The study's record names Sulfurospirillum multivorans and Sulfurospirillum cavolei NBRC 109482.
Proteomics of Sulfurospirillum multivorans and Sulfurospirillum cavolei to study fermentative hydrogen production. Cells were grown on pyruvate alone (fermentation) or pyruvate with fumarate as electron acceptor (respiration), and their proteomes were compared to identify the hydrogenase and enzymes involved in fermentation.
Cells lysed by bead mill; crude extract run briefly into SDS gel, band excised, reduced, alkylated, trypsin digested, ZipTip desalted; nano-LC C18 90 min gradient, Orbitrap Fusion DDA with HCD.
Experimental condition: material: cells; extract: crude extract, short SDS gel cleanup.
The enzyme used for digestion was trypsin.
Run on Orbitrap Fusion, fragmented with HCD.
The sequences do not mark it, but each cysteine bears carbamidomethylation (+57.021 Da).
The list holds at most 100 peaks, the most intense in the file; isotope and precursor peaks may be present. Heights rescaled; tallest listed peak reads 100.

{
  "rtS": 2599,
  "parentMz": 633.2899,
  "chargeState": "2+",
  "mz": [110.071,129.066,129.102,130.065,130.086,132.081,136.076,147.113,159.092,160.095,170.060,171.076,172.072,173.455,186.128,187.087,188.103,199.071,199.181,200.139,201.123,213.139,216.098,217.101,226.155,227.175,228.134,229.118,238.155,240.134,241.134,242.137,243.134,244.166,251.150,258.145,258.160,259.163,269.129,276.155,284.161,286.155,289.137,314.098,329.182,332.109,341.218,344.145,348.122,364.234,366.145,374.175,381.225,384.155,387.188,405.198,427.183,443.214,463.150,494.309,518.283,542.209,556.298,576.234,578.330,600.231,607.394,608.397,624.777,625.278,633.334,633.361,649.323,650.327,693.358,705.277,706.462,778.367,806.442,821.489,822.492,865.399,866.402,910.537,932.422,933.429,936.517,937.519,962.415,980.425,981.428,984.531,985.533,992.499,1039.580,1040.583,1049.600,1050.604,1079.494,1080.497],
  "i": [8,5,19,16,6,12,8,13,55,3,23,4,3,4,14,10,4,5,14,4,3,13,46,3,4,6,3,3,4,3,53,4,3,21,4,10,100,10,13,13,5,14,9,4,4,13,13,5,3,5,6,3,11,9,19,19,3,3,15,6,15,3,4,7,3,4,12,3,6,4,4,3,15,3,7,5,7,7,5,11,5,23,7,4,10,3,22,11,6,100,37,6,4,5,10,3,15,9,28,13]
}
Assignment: WVDSEMIEEK (0.99)
Elemental formula: C55H84N12O20S | Calculated mass: 1264.5646 Da | Precursor mass error: +0.5 ppm | Backbone bonds with an ion: 9 of 9 | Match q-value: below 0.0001 | Protein match: CTP synthase (pyrG, A0AA86E141) | Protein positions: 330-339 | Protein's organism: Sulfurospirillum multivorans | Observed mass: 1264.565 Da
Ions assigned: y1 (147.113) | y2 (276.155) | y3 (405.198) | y4 (518.283) | y5 (649.323) | y6 (778.367) | y7 (865.399) | y8 (980.425) | y9 (1079.494) | b2 (286.155) | y1-H2O (129.102) | y1-NH3 (130.086) | y2-H2O (258.145) | y3-H2O (387.188) | y8-H2O (962.415) | a2 (258.160) | parent-NH3++ (624.777) | internal-IE (243.134) | internal-DSE-H2O (314.098) | internal-DSE (332.109) | internal-SEM (348.122) | internal-EMI (374.175) | internal-DSEM (463.150) | imm(W) (159.092) | imm(W) isotope (160.095) | a2 isotope (259.163) | parent-NH3++ isotope (625.278) | y5 isotope (650.327) | y7 isotope (866.402) | y8 isotope (981.428) | y9 isotope (1080.497)
Probable second peptide in the scan: TNLDDVILHPK (2+, m/z 632.85): b2 (216.098) | y2 (244.166) | b3 (329.182) | y3 (381.225) | y4 (494.309) | y5 (607.394) | y6 (706.462) | y7 (821.489) | y8 (936.517) | y9 (1049.600)